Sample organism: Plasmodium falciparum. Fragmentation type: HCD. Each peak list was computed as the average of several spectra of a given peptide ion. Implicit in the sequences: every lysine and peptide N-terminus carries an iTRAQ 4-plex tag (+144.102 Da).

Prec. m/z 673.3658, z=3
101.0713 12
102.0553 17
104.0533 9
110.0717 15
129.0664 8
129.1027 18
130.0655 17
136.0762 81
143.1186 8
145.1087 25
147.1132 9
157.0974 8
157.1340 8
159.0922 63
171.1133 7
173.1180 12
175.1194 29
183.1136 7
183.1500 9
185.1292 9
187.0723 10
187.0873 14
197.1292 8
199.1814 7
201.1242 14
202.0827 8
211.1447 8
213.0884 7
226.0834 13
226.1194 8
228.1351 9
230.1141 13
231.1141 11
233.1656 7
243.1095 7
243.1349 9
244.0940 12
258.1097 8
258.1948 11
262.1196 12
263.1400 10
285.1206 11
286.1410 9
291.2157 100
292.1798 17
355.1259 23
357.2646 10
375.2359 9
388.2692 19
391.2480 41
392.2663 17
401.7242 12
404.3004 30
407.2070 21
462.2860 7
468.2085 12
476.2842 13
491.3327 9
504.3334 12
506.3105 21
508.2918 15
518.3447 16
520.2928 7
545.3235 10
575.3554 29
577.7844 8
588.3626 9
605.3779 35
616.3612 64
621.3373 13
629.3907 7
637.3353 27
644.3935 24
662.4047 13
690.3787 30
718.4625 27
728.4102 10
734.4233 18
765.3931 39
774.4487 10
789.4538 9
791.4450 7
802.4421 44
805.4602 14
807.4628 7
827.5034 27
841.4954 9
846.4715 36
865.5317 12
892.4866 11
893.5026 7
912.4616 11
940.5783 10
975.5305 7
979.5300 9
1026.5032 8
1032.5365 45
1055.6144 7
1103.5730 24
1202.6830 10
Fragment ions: 175.1194: y1 +R, 375.2359: y3 +SL, 476.2842: y4 +T, 575.3554: y5 +V, 690.3787: y6 +D, 789.4538: y7 +V, 846.4715: y8 +G, 1032.5365: y10 +GE, 1103.5730: y11 +A, 292.1798: b1 +F, 391.2480: b2 +V, 545.3235: b4 +PG, 616.3612: b5 +A, 802.4421: b6 +W, 588.3626: a5, 774.4487: a6, 226.0834: internal GEG-H2O, 226.1194: internal PGA, 244.0940: internal GEG, 258.1097: internal AGE, 286.1410: internal EGV, 102.0553: Imm-E, 159.0922: Imm-W, 145.1087: cleaved tag
Putative peptide: FVPGAWLAGEGVDVTSLR
Certainty: very strong
Modified residues: only the fixed ones
Calculated monoisotopic mass: 2017.0755 Da
Explained intensity: 34%
Stretches of unproven order: P3-G4, G9-E10, S16-L17